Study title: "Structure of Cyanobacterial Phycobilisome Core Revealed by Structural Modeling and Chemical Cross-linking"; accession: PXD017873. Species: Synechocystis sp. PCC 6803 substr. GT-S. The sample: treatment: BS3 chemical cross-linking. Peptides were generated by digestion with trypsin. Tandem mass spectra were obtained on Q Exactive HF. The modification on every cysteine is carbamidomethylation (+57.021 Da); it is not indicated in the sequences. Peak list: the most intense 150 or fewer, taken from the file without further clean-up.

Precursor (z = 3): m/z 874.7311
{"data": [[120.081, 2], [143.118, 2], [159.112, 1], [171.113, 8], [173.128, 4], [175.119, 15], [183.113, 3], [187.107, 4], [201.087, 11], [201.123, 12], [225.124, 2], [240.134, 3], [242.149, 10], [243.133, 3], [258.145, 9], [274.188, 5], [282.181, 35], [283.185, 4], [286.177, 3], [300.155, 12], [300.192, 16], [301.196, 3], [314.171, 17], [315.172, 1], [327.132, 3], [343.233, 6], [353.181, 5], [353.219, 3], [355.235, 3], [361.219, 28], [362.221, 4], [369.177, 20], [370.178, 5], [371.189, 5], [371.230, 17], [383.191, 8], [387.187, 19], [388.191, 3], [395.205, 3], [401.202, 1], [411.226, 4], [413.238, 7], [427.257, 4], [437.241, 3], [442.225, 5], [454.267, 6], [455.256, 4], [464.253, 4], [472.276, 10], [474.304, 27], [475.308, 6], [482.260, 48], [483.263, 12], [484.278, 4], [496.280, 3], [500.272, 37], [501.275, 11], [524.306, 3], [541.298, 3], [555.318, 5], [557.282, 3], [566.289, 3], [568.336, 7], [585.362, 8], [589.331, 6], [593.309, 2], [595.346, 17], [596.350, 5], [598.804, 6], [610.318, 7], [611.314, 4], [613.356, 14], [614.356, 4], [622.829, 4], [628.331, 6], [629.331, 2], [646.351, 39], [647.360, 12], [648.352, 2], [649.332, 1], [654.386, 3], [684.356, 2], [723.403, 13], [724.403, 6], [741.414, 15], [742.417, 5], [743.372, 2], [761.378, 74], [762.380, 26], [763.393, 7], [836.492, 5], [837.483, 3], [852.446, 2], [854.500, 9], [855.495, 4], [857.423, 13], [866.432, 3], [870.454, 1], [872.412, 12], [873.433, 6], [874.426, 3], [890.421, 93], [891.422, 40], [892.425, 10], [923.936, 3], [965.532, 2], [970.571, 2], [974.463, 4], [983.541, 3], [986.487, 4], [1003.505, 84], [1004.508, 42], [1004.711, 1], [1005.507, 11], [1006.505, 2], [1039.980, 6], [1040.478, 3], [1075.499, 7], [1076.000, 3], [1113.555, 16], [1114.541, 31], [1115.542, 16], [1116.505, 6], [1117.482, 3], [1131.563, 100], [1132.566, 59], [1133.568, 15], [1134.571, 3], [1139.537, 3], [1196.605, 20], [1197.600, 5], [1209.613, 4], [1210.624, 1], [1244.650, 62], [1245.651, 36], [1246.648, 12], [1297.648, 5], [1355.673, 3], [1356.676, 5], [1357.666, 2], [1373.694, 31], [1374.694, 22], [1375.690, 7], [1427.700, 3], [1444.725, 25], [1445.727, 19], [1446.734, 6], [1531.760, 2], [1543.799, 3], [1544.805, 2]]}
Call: GDATQAMTDAESFTPLEPIHDGYR
Conf.: fairly confident, 90%
Formula: C112H168N30O41S
Calculated monoisotopic mass: 2621.1704 Da
Explained intensity: 9%
From protein: Catalase-peroxidase (katG, P73911)
Location: 585-608
Measured neutral mass: 2621.171 Da
Stretches of unproven order: G1-T4, A10-E11, P15-L16, P18-D21, G22-Y23
Annotated peaks: 120.08 imm. F; 175.12 y1; 327.13 b4-H2O; 395.21 y3; 598.80 y10^2; 649.33 y11^2; 857.42 y7; 866.43 y15^2; 923.94 y16^2; 974.46 y17^2; 986.49 y8; 1039.98 y18^2; 1040.48 y18^2+i; 1075.50 y19^2; 1076.00 y19^2+i; 1139.54 y20^2; 1196.61 y10; 1197.60 y10+i; 1297.65 y11; 1427.70 y12-NH3; 1444.73 y12; 1445.73 y12+i; 1446.73 y12+2i; 1531.76 y13